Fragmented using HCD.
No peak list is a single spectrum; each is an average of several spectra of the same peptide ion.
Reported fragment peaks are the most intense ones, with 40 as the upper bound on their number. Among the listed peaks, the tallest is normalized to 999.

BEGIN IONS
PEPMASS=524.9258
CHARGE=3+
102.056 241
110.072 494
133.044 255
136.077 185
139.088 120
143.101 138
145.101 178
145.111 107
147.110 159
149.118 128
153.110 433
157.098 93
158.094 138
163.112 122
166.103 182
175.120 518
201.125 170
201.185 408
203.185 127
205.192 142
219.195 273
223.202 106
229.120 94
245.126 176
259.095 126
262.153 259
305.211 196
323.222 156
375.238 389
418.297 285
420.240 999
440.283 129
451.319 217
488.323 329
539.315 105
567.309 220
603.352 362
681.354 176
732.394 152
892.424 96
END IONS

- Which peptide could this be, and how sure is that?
  [iTRAQ8plex]-DFNC[Carbamidomethyl]EDIISR
Certainty: 99%
Lower-ranked matches: none in contention

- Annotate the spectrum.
  immonium E 102.056, immonium C(cam) 133.044, y1-NH3 158.094, y1 175.120, int(IS) 201.125, int(DI) 229.120, y2-NH3 245.126, y2 262.153, whole tag 305.211, y3 375.238, b1 420.240, y4 488.323, a2 539.315, b2 567.309, y5 603.352, b3 681.354, y6 732.394, y7 892.424

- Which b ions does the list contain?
  b1, b2 and b3.

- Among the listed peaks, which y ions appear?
  y1, y2, y3, y4, y5, y6 and y7.

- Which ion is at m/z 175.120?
  The peak at m/z 175.120 comes from y1, that is, the last residue (R), charge 1+.

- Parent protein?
  3-oxoacyl-[acyl-carrier-protein] synthase 2 (fabF, P0AAI5), residues 56 to 65.